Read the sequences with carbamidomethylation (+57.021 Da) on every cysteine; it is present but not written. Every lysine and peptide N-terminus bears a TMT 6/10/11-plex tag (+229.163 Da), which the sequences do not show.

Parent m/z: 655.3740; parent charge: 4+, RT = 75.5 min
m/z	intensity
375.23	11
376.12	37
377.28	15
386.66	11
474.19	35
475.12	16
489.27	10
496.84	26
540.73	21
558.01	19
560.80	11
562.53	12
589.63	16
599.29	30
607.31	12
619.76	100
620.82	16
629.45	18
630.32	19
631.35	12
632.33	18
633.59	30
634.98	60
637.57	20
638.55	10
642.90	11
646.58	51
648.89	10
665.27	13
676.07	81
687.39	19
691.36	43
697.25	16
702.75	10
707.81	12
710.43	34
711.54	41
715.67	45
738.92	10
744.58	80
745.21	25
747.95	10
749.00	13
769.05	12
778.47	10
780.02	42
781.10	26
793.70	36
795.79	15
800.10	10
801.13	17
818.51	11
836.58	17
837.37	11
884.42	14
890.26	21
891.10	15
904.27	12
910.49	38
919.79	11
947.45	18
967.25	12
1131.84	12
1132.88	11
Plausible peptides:
#1 SLQELFLAHILSPWGAEVK with a sodium ion in place of a proton (+21.982 Da); the site is not settled (prob. 90%)
Protein: Poly [ADP-ribose] polymerase 1 (PARP1, P09874) | Neutral mass: 2617.467 Da
Matched peaks: 376.12: y1+ +K, 697.25: y4+ +AE[Cation:Na]V, 619.76: y9++, 676.07: y10++ +I, 744.58: y11++ +H, 780.02: y12++ +A, 836.58: y13++ +L, 910.49: y14++ +F, 687.39: b4+, 947.45: b6+ +LF, 634.98: b9++ +LAH, 691.36: b10++ +I, 747.95: b11++ +L

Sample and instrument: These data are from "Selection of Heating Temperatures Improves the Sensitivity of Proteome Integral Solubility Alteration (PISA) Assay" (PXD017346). Material from Homo sapiens was analysed. The study evaluates how the choice of heating temperatures affects the sensitivity of the proteome integral solubility alteration (PISA) thermal shift assay. Human cell line lysate was treated with a ligand (here 10 mM NAD) or control, heated at selected temperatures (52 and 54 °C), and the soluble fractions were compared by TMT-based quantitative proteomics. Conditions of this sample: material: cell line lysate. Digest: trypsin. Run on Orbitrap Fusion, fragmented with CID. Fragment m/z values are accurate only to about 0.5.